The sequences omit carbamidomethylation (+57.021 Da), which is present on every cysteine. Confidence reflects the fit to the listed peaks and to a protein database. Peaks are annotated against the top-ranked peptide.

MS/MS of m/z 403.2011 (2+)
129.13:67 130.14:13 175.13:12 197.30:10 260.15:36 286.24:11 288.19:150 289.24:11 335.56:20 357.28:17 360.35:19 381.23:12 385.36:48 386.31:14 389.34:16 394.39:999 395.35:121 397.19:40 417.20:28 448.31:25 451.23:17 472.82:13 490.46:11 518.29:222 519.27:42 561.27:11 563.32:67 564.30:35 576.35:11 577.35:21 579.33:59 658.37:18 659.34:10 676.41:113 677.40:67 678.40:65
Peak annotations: 260.15 is y2 +LK | 288.19 is y5^2 +ADE | 676.41 is y6 +T | 417.20 is b4 | 129.13 is y1-18 | 518.29 is a5 | 394.39 is parent-18^2
Leading candidate: ETADELK
Certainty: about even
Competing matches: EASELEK - less likely
More than one peptide fits the precursor and some of the fragments.

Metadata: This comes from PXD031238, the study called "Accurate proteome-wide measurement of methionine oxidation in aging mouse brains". The sample originates from Mus musculus. Conditions of this sample: strain: C57BL/6; material: brain cortex. Protease used: trypsin. Mass spectrometer: Orbitrap Fusion Lumos. Fragmentation method: CID. Expect fragment mass errors of up to 0.5 m/z.